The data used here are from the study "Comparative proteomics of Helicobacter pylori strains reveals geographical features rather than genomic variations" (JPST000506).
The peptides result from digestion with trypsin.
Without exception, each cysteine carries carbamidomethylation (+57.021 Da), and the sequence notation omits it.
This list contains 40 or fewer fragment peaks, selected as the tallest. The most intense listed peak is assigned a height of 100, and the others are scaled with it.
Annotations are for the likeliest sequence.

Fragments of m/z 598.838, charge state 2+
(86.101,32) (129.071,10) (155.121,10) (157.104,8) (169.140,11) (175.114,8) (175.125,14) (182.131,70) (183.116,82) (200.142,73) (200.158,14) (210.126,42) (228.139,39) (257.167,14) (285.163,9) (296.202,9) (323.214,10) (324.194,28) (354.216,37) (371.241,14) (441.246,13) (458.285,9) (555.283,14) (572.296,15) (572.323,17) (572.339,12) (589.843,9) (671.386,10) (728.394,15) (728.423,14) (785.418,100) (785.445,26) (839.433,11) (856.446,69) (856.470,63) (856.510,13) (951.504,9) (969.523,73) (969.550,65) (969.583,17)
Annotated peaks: {"y3": 371.24, "y5": 572.32, "y6": 671.39, "y7": 728.39, "y8": 785.42, "y9": 856.47, "y10": 969.55, "y3-NH3": 354.22, "y4-NH3": 441.25, "y5-NH3": 555.28, "y9-NH3": 839.43, "b2-H2O": 210.13, "b3-H2O": 323.21, "b3-NH3": 324.19, "a2": 200.14, "precursor-H2O^2": 589.84}
Best candidate: QVIAGGVNSPVR 0.99
Molecular formula: C51H89N17O16
Calculated monoisotopic mass: 1195.6673 Da
Cleavages seen: 7 of 11
Taxon: Helicobacter pylori
Measured neutral mass: 1195.661 Da